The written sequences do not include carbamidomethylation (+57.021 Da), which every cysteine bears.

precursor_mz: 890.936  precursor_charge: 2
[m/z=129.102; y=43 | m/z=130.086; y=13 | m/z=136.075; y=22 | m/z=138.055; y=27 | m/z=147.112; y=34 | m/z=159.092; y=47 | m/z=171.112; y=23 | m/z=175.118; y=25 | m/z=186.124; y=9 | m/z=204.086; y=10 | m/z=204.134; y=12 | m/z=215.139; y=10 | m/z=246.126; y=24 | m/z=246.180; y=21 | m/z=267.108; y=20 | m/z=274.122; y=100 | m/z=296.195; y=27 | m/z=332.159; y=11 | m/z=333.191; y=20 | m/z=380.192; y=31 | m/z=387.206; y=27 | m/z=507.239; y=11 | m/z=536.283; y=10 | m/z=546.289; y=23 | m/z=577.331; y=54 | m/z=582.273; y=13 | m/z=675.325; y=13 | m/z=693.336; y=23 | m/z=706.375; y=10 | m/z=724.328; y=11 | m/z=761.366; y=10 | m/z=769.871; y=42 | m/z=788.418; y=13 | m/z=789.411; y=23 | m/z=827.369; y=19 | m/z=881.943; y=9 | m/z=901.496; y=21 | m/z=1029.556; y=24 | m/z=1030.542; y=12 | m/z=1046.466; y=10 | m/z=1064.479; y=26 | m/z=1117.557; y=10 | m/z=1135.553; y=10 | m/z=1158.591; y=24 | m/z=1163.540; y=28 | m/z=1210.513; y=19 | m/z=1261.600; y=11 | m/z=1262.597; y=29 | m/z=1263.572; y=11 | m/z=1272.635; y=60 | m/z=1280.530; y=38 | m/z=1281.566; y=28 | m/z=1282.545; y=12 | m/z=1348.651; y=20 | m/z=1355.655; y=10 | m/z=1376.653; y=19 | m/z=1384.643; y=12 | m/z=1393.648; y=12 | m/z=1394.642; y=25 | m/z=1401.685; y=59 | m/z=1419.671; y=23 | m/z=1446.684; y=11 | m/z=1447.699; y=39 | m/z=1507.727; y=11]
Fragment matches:
- y1, 175.12
- a2, 215.14
- b3, 380.19
- y4, 546.29
- y5, 675.33
- y12-NH3^2, 761.37
- y12^2, 769.87
- y6, 788.42
- precursor-H2O^2, 881.94
- y7, 901.50
- y8, 1029.56
- y9, 1158.59
- y10, 1272.64
- y11-NH3, 1384.64
- y11, 1401.69
Proposed sequence: LEHENEQLIEEIER (confidence 99%)
PTMs: none
Calculated monoisotopic mass: 1779.8639 Da
Intensity explained: 26%
From protein: carbonic anhydrase (MEDL_55576, A0A8S3UJ55)
Position in protein: 359-372
Protein's organism: Mytilus edulis
Precursor neutral mass: 1779.857 Da

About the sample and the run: Species of origin: Mytilus edulis. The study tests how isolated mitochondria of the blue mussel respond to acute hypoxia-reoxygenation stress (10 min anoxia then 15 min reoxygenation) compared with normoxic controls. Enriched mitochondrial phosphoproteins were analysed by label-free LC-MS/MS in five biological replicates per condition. Recorded for this sample: material: digestive gland mitochondria; extract: phosphoprotein enrichment; treatment: hypoxia-reoxygenation (10 min anoxia, 15 min reoxygenation). For digestion, trypsin was used. Mass spectrometer: Q Exactive.